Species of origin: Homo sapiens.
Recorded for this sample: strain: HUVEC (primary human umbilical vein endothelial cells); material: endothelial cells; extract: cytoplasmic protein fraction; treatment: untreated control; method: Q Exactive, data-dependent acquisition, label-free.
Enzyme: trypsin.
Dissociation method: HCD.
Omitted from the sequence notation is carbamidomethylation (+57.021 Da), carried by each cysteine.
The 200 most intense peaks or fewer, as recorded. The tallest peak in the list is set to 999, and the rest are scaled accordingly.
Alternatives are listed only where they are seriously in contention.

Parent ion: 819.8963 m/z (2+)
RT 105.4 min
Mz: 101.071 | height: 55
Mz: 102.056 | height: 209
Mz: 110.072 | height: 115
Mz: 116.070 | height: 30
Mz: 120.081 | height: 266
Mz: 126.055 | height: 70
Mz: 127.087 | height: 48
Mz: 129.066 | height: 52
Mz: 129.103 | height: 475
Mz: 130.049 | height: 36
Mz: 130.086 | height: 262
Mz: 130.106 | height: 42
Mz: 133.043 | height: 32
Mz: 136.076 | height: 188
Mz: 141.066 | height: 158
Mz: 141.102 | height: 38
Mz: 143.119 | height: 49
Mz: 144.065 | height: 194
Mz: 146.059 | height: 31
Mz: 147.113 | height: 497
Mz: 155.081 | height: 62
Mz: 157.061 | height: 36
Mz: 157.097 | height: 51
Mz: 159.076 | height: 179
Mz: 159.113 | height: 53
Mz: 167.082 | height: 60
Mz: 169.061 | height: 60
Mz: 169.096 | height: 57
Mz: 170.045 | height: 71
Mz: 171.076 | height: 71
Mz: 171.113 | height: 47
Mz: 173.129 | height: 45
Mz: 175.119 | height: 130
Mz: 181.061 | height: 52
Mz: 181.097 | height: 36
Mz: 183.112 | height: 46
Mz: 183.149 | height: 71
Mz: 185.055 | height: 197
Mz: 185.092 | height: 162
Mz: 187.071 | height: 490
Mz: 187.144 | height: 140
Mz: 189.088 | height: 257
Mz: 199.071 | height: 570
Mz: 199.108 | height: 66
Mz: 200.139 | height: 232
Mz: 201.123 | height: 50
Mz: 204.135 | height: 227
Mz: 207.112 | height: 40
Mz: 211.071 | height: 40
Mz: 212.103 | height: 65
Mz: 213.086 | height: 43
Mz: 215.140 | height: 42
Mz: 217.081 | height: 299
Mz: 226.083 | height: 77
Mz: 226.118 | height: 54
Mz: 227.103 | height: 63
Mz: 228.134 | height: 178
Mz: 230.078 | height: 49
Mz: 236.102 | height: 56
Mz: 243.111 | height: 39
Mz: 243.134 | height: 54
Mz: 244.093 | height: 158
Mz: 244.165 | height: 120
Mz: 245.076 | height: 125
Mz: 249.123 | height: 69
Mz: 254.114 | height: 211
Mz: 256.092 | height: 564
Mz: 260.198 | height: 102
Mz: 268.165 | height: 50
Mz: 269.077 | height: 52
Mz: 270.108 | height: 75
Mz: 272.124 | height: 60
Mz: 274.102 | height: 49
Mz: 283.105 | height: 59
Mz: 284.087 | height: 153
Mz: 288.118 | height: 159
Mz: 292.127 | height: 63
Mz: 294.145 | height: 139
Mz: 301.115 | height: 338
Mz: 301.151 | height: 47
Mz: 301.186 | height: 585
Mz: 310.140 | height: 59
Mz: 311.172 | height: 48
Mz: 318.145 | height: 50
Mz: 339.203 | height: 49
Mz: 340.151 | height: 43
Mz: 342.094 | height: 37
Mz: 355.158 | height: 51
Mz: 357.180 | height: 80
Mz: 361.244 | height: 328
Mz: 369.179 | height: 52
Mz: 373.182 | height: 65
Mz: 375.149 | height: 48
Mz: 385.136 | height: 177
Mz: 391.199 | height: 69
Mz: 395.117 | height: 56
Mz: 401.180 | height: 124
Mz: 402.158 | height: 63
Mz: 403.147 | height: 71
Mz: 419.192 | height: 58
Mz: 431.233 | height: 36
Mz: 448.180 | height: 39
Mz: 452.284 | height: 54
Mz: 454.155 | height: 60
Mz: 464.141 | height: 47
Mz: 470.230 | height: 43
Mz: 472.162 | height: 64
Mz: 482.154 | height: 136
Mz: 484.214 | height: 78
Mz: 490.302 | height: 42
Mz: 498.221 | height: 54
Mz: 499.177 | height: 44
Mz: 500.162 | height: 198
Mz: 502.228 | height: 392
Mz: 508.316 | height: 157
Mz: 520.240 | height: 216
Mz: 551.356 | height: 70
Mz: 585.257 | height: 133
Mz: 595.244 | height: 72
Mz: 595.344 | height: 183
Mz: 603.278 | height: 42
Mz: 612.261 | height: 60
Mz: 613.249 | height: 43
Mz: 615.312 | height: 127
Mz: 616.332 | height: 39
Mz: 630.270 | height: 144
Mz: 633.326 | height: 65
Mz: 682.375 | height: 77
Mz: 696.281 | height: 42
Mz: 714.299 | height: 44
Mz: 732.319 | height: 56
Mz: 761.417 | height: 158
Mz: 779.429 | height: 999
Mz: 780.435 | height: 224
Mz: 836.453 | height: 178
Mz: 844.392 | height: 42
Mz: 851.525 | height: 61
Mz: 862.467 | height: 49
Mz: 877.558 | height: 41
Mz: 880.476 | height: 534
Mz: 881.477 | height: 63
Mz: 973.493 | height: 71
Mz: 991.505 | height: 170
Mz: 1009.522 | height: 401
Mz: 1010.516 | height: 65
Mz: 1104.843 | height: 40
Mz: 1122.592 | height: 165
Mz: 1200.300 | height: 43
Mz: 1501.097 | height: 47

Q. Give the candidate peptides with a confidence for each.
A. DTGENLETPSSFTIK (confidence 99%)

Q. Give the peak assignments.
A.
* 102.056 = E immonium
* 120.081 = F immonium
* 129.103 = y1-H2O
* 130.086 = y1-NH3
* 130.106 = y1-H2O 13C
* 141.066 = int TG-H2O
* 147.113 = y1
* 157.097 = int PS-CO
* 159.076 = int TG
* 167.082 = int PS-H2O
* 169.061 = int GE-H2O
* 171.113 = int TP-CO
* 181.097 = int TP-H2O
* 185.092 = int PS
* 187.071 = int GE
* 187.144 = int TI-CO
* 189.088 = a2
* 199.071 = b2-H2O
* 199.108 = int TP
* 200.139 = int NL-CO
* 215.140 = int TI
* 217.081 = b2
* 226.083 = int EN-H2O
* 228.134 = int NL
* 243.134 = int LE
* 244.093 = int EN
* 249.123 = int FT
* 254.114 = int PSS-H2O
* 256.092 = b3-H2O
* 260.198 = y2
* 270.108 = int TGE-H2O
* 272.124 = int PSS
* 274.102 = b3
* 283.105 = int GEN-H2O
* 288.118 = int TGE
* 301.115 = int GEN
* 361.244 = y3
* 375.149 = a4
* 385.136 = b4-H2O
* 402.158 = int TGEN
* 403.147 = b4
* 419.192 = int PSSF
* 490.302 = y4-H2O
* 499.177 = b5-H2O
* 500.162 = b5-NH3
* 508.316 = y4
* 520.240 = int PSSFT
* 595.344 = y5
* 612.261 = b6-H2O
* 613.249 = b6-NH3
* 630.270 = b6
* 633.326 = int PSSFTI
* 682.375 = y6
* 761.417 = y7-H2O
* 779.429 = y7
* 780.435 = y7 13C
* 862.467 = y8-H2O
* 880.476 = y8
* 881.477 = y8 13C
* 991.505 = y9-H2O
* 1009.522 = y9
* 1122.592 = y10

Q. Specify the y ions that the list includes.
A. y1, y2, y3, y4, y5, y6, y7, y8, y9 and y10.

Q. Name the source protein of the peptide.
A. Cadherin-5 (CDH5, P33151), residues 126 to 140.

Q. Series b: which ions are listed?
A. b2, b3, b4 and b6.

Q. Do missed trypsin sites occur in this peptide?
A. Count: 0.